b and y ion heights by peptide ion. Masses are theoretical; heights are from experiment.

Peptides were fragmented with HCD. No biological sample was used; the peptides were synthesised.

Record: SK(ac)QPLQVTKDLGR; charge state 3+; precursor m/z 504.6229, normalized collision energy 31
{175.12, 0.050} (y1)
{232.14, 0.020} (y2)
{258.14, 0.570} (b2)
{294.68, 0.010} (y5^2)
{345.22, 0.250} (y3)
{386.20, 0.150} (b3)
{394.73, 0.040} (y7^2)
{458.76, 0.140} (y8^2)
{460.25, 0.130} (y4)
{515.31, 0.140} (y9^2)
{563.83, 1.000} (y10^2)
{588.35, 0.120} (y5)
{596.34, 0.010} (b5)
{627.86, 0.110} (y11^2)
{689.39, 0.390} (y6)
{712.91, 0.010} (y12^2)
{724.40, 0.020} (b6)
{788.46, 0.260} (y7)
{916.52, 0.180} (y8)
{1029.61, 0.080} (y9)
{1126.66, 0.010} (y10)

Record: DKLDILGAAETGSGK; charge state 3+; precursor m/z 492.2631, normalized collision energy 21
{147.11, 0.030} (y1)
{204.13, 0.030} (y2)
{225.12, 0.020} (y5^2)
{244.13, 0.020} (b2)
{289.64, 0.020} (y6^2)
{291.17, 0.030} (y3)
{325.16, 0.190} (y7^2)
{348.19, 0.170} (y4)
{349.71, 0.110} (b6^2)
{357.21, 0.020} (b3)
{360.68, 0.140} (y8^2)
{378.22, 0.180} (b7^2)
{389.19, 0.260} (y9^2)
{413.74, 0.220} (b8^2)
{445.73, 0.120} (y10^2)
{449.24, 0.460} (y5)
{472.24, 0.090} (b4)
{502.27, 0.010} (y11^2)
{513.78, 0.050} (b10^2)
{564.30, 0.040} (b11^2)
{578.28, 0.640} (y6)
{585.32, 1.000} (b5)
{616.33, 0.020} (y13^2)
{649.32, 0.760} (y7)
{680.38, 0.040} (y14^2)
{698.41, 0.340} (b6)
{720.35, 0.170} (y8)
{755.43, 0.420} (b7)
{777.37, 0.990} (y9)
{826.47, 0.360} (b8)
{897.50, 0.090} (b9)
{1026.55, 0.030} (b10)

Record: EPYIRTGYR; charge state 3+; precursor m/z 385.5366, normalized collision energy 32
{175.12, 0.350} (y1)
{227.10, 0.030} (b2)
{326.68, 0.710} (y5^2)
{338.18, 0.030} (y2)
{383.22, 0.760} (y6^2)
{395.20, 0.100} (y3)
{464.75, 1.000} (y7^2)
{496.25, 0.230} (y4)
{513.28, 0.100} (y8^2)

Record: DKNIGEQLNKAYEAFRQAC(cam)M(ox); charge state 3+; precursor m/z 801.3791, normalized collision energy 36
{166.05, 0.493} (y1)
{244.13, 1.000} (b2)
{326.08, 0.307} (y2)
{341.14, 0.320} (y5^2)
{358.17, 0.840} (b3)
{397.12, 0.053} (y3)
{471.26, 0.253} (b4)
{528.28, 0.040} (b5)
{606.32, 0.093} (b11^2)
{657.32, 0.107} (b6)
{681.28, 0.187} (y5)
{695.82, 0.080} (y11^2)
{752.38, 0.067} (b13^2)
{785.38, 0.133} (b7)
{809.38, 0.053} (y13^2)
{828.35, 0.213} (y6)
{898.46, 0.053} (b8)
{899.39, 0.333} (y7)
{939.48, 0.040} (b16^2)
{966.44, 0.293} (y16^2)
{1012.51, 0.080} (b9)
{1022.98, 0.067} (y17^2)
{1028.43, 0.280} (y8)
{1080.00, 0.093} (y18^2)
{1191.49, 0.320} (y9)
{1262.53, 0.173} (y10)
{1390.62, 0.040} (y11)

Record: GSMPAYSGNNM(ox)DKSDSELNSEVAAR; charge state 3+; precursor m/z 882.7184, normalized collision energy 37
{145.06, 0.090} (b2)
{175.12, 0.520} (y1)
{246.16, 0.210} (y2)
{276.10, 0.070} (b3)
{317.19, 0.490} (y3)
{373.15, 0.110} (b4)
{416.26, 0.570} (y4)
{444.19, 0.030} (b5)
{545.30, 0.240} (y5)
{607.25, 0.050} (b6)
{632.34, 0.640} (y6)
{703.35, 0.140} (y13^2)
{746.38, 0.960} (y7)
{760.86, 0.070} (y14^2)
{859.46, 0.690} (y8)
{891.40, 0.030} (y16^2)
{948.42, 0.030} (y17^2)
{976.93, 0.120} (y18^2)
{1020.45, 0.190} (y19^2)
{1075.54, 0.850} (y10)
{1101.98, 0.150} (y20^2)
{1137.50, 0.140} (y21^2)
{1186.03, 0.070} (y22^2)
{1190.56, 0.530} (y11)
{1277.60, 1.000} (y12)
{1405.69, 0.280} (y13)
{1520.72, 0.200} (y14)

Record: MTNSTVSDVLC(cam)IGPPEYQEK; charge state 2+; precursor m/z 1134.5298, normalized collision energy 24
{147.11, 0.020} (y1)
{233.10, 0.020} (b2)
{276.16, 0.040} (y2)
{347.14, 0.030} (b3)
{404.21, 0.060} (y3)
{434.17, 0.030} (b4)
{535.22, 0.040} (b5)
{567.28, 0.080} (y4)
{634.29, 0.070} (b6)
{721.32, 0.020} (b7)
{793.37, 0.040} (y6)
{836.35, 0.070} (b8)
{890.43, 0.600} (y7)
{935.41, 0.100} (b9)
{947.45, 1.000} (y8)
{1048.50, 0.090} (b10)
{1060.53, 0.210} (y9)
{1208.53, 0.060} (b11)
{1220.56, 0.340} (y10)
{1321.61, 0.070} (b12)
{1333.65, 0.260} (y11)
{1378.63, 0.070} (b13)
{1432.71, 0.070} (y12)
{1547.74, 0.070} (y13)
{1634.77, 0.240} (y14)
{1733.84, 0.060} (y15)
{1834.89, 0.020} (y16)

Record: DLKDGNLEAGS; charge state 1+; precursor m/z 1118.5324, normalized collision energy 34
{163.07, 0.050} (y2)
{229.12, 0.160} (b2)
{234.11, 0.030} (y3)
{357.21, 0.330} (b3)
{363.15, 0.090} (y4)
{472.24, 1.000} (b4)
{476.24, 0.040} (y5)
{529.26, 0.480} (b5)
{643.30, 0.750} (b6)
{647.30, 0.040} (y7)
{756.39, 0.740} (b7)
{762.33, 0.050} (y8)
{885.43, 0.570} (b8)
{890.42, 0.490} (y9)
{956.47, 0.440} (b9)
{1003.51, 0.300} (y10)
{1013.49, 0.210} (b10)